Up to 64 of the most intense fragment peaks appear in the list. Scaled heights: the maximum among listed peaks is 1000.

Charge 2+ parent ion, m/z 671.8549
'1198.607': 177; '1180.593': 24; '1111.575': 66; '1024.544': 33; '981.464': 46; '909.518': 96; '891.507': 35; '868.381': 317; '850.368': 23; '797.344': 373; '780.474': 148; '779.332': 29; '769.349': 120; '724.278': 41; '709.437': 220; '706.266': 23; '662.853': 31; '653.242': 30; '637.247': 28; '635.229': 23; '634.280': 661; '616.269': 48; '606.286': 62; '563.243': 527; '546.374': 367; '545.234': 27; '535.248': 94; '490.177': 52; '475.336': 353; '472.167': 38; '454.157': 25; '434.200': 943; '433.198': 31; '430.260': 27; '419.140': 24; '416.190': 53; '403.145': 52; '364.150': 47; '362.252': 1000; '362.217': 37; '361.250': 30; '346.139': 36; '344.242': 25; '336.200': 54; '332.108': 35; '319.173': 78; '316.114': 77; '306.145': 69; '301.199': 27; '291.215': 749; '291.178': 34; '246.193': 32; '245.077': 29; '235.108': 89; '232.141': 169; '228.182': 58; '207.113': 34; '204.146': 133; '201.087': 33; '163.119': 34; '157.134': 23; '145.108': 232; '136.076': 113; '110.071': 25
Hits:
1. (+144.10)-SSDEAYAIAK(+144.10) (99%)
Modifications: an iTRAQ 4-plex tag on the N-terminus and an iTRAQ 4-plex tag on K10 | Molecular formula: C53[13C]6H95N13[15N]2O20 | Intensity explained: 90% | Bonds covered: 9 of 9 | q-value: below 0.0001 | Protein: Succinate--CoA ligase [ADP-forming] subunit beta, mitochondrial (Sucla2, Q9Z2I9) | Location: 79-88 | Protein's organism: Mus musculus | Neutral mass: 1341.695 Da
Fragment assignments: y1 +K(+144.10) (291.215), y2 +A (362.252), y3 +I (475.336), y4 +A (546.374), y5 +Y (709.437), y6 +A (780.474), y7 +E (909.518), y8 +D (1024.544), y9 +S (1111.575), b1 +(+144.10)-S (232.141), b2 +S (319.173), b3 +D (434.200), b4 +E (563.243), b5 +A (634.280), b6 +Y (797.344), b7 +A (868.381), b8 +I (981.464), y2-H2O (344.242), y7-H2O (891.507), b3-H2O (416.190), b4-H2O (545.234), b5-H2O (616.269), b6-H2O (779.332), b7-H2O (850.368), a1 (204.146), a2 (291.178), a4 (535.248), a5 (606.286), a6 (769.349), p-H2O++ (662.853), EA internal (201.087), AY-CO internal (207.113), AY internal (235.108), DE internal (245.077), AYA internal (306.145), DEA internal (316.114), SDE internal (332.108), EAY-H2O internal (346.139), EAY internal (364.150), SDEA internal (403.145), imm(Y) (136.076), tag ion (145.108)

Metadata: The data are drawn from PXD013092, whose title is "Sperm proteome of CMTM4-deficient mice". The sample is from Mus musculus. Sample conditions: material: sperm; itraq mix: Cmtm4 knockout and wild type. The peptides result from digestion with trypsin. Recorded on Q Exactive.